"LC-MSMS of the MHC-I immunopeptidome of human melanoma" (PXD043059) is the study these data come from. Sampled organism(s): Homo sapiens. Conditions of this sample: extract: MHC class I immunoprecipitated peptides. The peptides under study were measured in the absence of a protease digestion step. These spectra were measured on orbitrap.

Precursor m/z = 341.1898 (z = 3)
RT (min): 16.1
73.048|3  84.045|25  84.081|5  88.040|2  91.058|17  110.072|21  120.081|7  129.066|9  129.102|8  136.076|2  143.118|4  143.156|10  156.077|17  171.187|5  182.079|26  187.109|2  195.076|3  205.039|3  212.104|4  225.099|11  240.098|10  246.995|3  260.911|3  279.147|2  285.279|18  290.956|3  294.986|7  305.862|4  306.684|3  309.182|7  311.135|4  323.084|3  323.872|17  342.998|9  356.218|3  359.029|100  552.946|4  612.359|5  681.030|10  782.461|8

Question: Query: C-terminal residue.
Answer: Histidine, symbol H.

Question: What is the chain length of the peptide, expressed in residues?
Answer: Peptide length = 9 residues.

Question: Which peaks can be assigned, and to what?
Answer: 84.045 [a1] | 110.072 [immonium H] | 156.077 [y1] | 240.098 [b2] | 782.461 [y7] | 84.081 [immonium K-NH3] | 612.359 [y5] | 311.135 [b3] | 212.104 [a2] | 306.684 [y5^2+] | 356.218 [y6^2+]

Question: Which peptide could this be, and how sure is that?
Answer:
#1 [-17.0265]-QQAVKRTAH	0.99

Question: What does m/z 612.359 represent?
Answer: Assignment for m/z 612.359: y5, i.e. the last 5 residues (KRTAH), charge 1+.

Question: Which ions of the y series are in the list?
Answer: y1, y5, y6 and y7.